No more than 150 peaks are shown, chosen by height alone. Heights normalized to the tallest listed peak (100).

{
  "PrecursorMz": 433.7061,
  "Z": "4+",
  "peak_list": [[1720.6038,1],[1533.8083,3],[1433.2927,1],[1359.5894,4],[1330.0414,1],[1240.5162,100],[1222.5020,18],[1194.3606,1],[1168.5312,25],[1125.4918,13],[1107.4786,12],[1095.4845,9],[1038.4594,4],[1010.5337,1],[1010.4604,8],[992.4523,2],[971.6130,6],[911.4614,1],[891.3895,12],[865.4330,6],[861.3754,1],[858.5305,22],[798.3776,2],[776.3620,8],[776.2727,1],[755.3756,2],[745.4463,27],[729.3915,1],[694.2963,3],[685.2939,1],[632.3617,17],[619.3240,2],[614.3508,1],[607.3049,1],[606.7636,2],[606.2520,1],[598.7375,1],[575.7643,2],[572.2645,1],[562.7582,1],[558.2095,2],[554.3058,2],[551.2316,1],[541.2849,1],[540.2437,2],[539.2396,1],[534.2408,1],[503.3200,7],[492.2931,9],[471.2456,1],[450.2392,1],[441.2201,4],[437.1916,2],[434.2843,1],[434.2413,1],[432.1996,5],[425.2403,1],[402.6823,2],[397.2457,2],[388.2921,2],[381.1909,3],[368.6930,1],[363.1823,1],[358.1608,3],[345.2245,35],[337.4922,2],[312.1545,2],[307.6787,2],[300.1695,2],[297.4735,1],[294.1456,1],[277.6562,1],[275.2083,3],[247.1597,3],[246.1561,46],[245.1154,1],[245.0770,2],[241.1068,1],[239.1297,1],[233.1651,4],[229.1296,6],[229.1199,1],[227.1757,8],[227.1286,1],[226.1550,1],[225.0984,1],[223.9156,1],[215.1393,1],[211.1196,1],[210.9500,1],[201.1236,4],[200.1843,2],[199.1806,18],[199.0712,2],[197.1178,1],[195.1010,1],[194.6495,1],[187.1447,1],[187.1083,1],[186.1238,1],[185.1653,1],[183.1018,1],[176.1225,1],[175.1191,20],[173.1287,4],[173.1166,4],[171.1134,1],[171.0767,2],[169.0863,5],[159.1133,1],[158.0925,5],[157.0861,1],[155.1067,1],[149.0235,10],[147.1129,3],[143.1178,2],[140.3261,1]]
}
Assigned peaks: y1 (175.1191); y2 (246.1561); y3 (345.2245); y3^2 (173.1166); y4 (492.2931); b2 (227.1757); b8 (891.3895); b9 (1038.4594); b10 (1125.4918); b11 (1240.5162); y1-17 (158.0925); y2-17 (229.1296); b10-18 (1107.4786); b11-18 (1222.5020); a2 (199.1806); a9 (1010.4604); int(VA-28) (143.1178); int(VA) (171.1134); y1 iso1 (176.1225); a2 iso1 (200.1843); y2 iso1 (247.1597)
First choice: IIQGPQESFSDFVAR and a calcium ion in place of two protons (+37.947 Da), position not fixed by the fragments (90%)
Measured neutral mass: 1730.795 Da

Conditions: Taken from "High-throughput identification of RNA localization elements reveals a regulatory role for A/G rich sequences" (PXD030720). In terms of species, the sample is from Mus musculus. The study identifies RNA sequence elements in mouse 3′ UTRs that direct transcripts to neurites, using a massively parallel reporter assay in neuronal cell lines. Proteins binding the identified localization elements were found by pull-down with desthiobiotinylated RNA probes from lysates of differentiated CAD or N2a cells, followed by LC-MS/MS. The peptides result from digestion with trypsin. Data were collected on Q Exactive HF. Peaks come from MaxQuant's processed lists, in which most multiply charged fragments are given as 1+.